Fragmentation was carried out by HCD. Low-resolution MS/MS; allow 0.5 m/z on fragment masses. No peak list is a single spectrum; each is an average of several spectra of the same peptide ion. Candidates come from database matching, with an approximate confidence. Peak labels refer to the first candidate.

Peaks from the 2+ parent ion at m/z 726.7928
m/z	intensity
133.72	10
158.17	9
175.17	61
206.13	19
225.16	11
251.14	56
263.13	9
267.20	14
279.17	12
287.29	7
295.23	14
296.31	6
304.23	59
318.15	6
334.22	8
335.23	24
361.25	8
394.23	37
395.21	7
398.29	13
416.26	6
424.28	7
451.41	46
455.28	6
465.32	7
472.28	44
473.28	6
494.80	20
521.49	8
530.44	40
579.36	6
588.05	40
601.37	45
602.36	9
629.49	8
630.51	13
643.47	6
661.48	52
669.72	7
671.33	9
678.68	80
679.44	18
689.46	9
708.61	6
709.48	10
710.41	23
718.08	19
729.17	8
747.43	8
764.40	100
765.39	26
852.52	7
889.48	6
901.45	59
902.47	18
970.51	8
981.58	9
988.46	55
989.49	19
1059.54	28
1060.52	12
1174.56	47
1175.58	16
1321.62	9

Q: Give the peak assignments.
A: 764.40: y5, 175.17: y1, 901.45: y6, 251.14: a2, 988.46: y7, 661.48: y10++, 1174.56: y9, 451.41: y6++, 601.37: y4, 472.28: y3, 530.44: y8++, 588.05: y9++, 394.23: b3, 1059.54: y8, 765.39: y5 M+1, 335.23: y2, 494.80: y7++, 718.08: prec-H2O++, 989.49: y7 M+1, 902.47: y6 M+1, 1175.58: y9 M+1, 1060.52: y8 M+1, 279.17: b2, 1321.62: y10, 671.33: b6-H2O, 158.17: y1-NH3, 689.46: b6, 602.36: y4 M+1, 981.58: b8, 521.49: y8-H2O++, 747.43: y5-NH3, 970.51: y7-H2O, 852.52: b7, 465.32: b4, 395.21: b3 M+1, 473.28: y3 M+1, 318.15: y2-NH3, 455.28: y3-NH3

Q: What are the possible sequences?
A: MFDASHYEHC[Carbamidomethyl]R
ID confidence: 99%

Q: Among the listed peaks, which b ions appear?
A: b2, b3, b4, b6, b7 and b8.

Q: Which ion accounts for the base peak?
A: m/z 764.40 is y5: the last 5 residues (YEHCR), charge 1+.